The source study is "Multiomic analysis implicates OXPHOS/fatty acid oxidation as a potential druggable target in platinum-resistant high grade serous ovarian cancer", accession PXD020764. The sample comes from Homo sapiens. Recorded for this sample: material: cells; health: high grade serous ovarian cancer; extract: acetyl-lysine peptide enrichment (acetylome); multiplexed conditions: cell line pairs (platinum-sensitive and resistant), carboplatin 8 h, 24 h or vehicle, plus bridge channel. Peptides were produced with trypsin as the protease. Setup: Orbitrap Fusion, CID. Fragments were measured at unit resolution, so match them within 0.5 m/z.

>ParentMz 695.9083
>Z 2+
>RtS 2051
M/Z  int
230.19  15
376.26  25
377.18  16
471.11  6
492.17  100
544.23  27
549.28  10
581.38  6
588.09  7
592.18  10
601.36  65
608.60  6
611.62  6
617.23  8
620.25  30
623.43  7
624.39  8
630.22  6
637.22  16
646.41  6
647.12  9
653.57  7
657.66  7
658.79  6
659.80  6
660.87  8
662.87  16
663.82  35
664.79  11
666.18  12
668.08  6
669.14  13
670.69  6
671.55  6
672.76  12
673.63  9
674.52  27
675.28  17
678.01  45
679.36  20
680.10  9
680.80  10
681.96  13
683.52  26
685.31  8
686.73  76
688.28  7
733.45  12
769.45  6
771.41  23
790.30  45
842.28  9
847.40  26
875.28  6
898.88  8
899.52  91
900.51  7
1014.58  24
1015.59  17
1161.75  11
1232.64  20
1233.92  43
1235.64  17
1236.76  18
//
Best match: (+229.16)-FDGAK(+42.01)GPAK(+229.16)
Reliability: firm, 99%
Next best: none in contention
Modifications: a TMT 6/10/11-plex tag on the N-terminus, acetylation on K5 and a TMT 6/10/11-plex tag on K9
Elemental formula: C58[13C]8H105N13[15N]2O17
Precursor mass error: -0.1 ppm
Species: Homo sapiens
Measured neutral mass: 1389.802 Da
Order taken from the database: P7-A8
Assigned peaks:
y1: 376.26
y3: 544.23
y4: 601.36
y5: 771.41
y7: 899.52
y8: 1014.58
b1: 377.18
b2: 492.17
b3: 549.28
b4: 620.25
b5: 790.30
b6: 847.40
precursor-H2O 2+: 686.73
y7 iso1: 900.51